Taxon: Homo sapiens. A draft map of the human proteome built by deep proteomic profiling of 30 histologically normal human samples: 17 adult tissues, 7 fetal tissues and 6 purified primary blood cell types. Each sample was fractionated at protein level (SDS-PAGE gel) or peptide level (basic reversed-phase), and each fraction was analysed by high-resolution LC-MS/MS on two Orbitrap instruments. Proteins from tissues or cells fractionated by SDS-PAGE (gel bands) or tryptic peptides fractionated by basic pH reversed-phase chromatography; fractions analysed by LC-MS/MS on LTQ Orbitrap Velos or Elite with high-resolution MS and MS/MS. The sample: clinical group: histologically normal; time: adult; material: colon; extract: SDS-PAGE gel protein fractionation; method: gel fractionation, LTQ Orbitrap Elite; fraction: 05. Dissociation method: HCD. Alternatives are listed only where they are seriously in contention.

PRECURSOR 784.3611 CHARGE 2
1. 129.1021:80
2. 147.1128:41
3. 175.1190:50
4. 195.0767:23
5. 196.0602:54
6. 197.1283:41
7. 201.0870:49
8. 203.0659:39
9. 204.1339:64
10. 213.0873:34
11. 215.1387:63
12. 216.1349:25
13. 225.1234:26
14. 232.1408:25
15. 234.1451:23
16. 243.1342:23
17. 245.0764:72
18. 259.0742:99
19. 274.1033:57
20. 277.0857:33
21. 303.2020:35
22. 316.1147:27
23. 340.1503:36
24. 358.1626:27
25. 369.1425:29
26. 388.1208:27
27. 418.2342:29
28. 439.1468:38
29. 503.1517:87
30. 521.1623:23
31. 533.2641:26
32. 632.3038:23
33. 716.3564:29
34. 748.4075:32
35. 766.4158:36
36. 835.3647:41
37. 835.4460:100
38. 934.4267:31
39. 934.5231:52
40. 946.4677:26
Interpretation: EM[Oxidation]EDLVSSKDDVGK
ID confidence: 0.99
Modified residues: oxidation on M2; Precursor error: -0.4 ppm; From protein: Myosin-11 (MYH11, P35749); Position in protein: 1512-1525; Protein's organism: Homo sapiens; Observed mass: 1566.708 Da
Peak annotations: 147.1128 [y1], 204.1339 [y2], 303.2020 [y3], 418.2342 [y4], 533.2641 [y5], 277.0857 [b2], 521.1623 [b4], 129.1021 [y1-H2O], 213.0873 [b2-CH4SO], 259.0742 [b2-H2O], 388.1208 [b3-H2O], 503.1517 [b4-H2O], 340.1503 [int EDL-H2O], 358.1626 [int EDL]